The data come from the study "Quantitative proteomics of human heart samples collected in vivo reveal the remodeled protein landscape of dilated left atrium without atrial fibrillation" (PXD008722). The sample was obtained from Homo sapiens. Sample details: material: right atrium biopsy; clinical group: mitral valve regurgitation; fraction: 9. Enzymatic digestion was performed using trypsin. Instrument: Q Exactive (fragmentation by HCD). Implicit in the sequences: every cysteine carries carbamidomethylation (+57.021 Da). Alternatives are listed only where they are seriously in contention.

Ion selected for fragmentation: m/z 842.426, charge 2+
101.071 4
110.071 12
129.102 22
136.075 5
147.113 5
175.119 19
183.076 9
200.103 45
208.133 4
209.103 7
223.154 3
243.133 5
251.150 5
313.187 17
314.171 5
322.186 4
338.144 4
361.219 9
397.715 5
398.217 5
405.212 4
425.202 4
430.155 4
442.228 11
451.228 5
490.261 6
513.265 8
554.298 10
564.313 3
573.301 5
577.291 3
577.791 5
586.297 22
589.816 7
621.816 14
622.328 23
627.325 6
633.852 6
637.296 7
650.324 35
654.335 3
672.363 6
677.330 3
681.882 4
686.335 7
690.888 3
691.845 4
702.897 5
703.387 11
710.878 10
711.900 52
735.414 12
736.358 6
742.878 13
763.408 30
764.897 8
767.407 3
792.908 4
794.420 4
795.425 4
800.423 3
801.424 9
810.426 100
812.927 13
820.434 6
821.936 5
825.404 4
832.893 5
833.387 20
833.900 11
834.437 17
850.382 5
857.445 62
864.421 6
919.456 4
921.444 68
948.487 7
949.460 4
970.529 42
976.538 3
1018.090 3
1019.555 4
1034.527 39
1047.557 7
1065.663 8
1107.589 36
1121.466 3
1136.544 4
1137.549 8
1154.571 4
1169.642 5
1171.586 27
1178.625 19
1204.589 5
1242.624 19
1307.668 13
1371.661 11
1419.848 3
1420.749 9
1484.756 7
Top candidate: AQLEAHLGQVM(ox)ESVR
How sure: 99%
Modified residues: oxidation on M11; Formula: C70H118N22O24S; Calculated mass: 1682.8410 Da; Matched intensity: 74%; Cleavages seen: 12 of 14; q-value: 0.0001; Protein: Golgin subfamily A member 2 (GOLGA2, Q08379); Residues: 373-387; Taxon: Homo sapiens; Measured neutral mass: 1682.837 Da
Annotation: 175.119 y1; 361.219 y3; 490.261 y4; 637.296 y5; 736.358 y6; 864.421 y7; 921.444 y8; 1034.527 y9; 1171.586 y10; 586.297 y10²⁺; 1242.624 y11; 621.816 y11²⁺; 1371.661 y12; 686.335 y12²⁺; 1484.756 y13; 742.878 y13²⁺; 200.103 b2; 313.187 b3; 442.228 b4; 513.265 b5; 650.324 b6; 763.408 b7; 820.434 b8; 948.487 b9; 1047.557 b10; 573.301 y5-CH4SO; 672.363 y6-CH4SO; 800.423 y7-CH4SO; 857.445 y8-CH4SO; 970.529 y9-CH4SO; 1107.589 y10-CH4SO; 554.298 y10-CH4SO²⁺; 577.291 y10-H2O²⁺; 1178.625 y11-CH4SO; 589.816 y11-CH4SO²⁺; 1307.668 y12-CH4SO; 654.335 y12-CH4SO²⁺; 677.330 y12-H2O²⁺; 1420.749 y13-CH4SO; 710.878 y13-CH4SO²⁺; 183.076 b2-NH3; 425.202 b4-NH3; 622.328 a6; 735.414 a7; 1019.555 a10; 810.426 parent-CH4SO²⁺; 209.103 internal AH; 223.154 internal HL-CO; 243.133 internal LE; 251.150 internal HL; 314.171 internal LEA; 322.186 internal AHL; 338.144 internal EAH; 451.228 internal LEAH; 101.071 imm Q; 110.071 imm H; 577.791 y10-H2O²⁺+i